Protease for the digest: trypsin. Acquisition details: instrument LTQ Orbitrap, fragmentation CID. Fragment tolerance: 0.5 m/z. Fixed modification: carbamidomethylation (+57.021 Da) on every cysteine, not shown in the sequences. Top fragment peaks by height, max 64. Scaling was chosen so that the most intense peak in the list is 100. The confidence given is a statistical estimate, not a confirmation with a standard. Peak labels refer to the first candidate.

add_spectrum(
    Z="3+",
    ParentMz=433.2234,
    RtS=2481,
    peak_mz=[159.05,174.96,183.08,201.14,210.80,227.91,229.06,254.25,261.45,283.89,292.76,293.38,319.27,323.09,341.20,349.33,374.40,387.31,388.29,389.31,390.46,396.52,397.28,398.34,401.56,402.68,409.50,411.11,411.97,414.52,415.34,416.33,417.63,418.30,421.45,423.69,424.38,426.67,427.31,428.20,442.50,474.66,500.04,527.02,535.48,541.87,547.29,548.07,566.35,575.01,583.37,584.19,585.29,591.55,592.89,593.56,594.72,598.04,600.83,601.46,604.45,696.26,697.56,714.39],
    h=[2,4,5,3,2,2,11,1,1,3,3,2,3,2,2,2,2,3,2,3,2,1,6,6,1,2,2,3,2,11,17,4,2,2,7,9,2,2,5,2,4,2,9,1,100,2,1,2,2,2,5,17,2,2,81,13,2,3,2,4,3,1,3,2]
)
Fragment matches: y4+ (398.34), y5+ (584.19), y6+ (697.56), y9++ (500.04), y10++ (535.48), y11++ (592.89), b2+ (229.06), b4+ (415.34), b6+ (601.46), b7+ (714.39), y5-H2O+ (566.35), b4-H2O+ (397.28), a2+ (201.14), b4+ 13C (416.33), y5+ 13C (585.29)
Top candidate: LN(+0.98)ADSVLWGGHK, confident, 98%
Elemental formula: C58H88N16O18; Calculated mass: 1296.6463 Da; Error: +1.6 ppm; Explained intensity: 65%; Cleavages seen: 7 of 11; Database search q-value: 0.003